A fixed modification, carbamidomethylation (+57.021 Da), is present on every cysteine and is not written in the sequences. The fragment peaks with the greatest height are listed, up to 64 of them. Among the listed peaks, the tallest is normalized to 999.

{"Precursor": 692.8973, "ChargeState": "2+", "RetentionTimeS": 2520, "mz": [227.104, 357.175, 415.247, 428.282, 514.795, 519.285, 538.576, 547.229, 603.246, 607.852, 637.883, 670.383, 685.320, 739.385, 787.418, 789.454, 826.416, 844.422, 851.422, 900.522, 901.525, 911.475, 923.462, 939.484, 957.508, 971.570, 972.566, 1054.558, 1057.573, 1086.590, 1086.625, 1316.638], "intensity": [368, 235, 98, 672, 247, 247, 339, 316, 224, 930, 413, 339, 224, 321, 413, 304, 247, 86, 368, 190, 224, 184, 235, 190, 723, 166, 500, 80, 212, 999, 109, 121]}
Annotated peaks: 428.282 is y4; 900.522 is y8; 971.570 is y9; 1086.590 is y10; 607.852 is y11^2; 844.422 is b8; 957.508 is b9; 1054.558 is b10; 826.416 is b8-18; 939.484 is b9-18
Suggested sequence: GLKDALDMLPLAK
P(correct): 0.99
Alternatives: none in contention
Modified residues: none
Calculated monoisotopic mass: 1383.7796 Da
Matched intensity: 41%
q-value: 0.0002
From protein: 3-polyprenyl-4-hydroxybenzoate decarboxylase (CCNA_00315, A0A0H3C3A6)
Taxon: Caulobacter vibrioides

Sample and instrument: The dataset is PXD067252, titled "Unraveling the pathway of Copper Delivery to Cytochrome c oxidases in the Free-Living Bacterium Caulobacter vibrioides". The sample was prepared from Caulobacter vibrioides NA1000. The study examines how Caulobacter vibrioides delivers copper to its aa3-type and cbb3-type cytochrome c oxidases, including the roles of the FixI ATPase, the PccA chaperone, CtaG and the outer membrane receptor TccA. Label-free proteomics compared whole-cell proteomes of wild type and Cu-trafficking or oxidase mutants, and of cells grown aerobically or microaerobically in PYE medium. Recorded for this sample: strain: NA1000; material: whole cells. Proteolytic enzyme: trypsin. The instrument in this experiment was timsTOF Pro.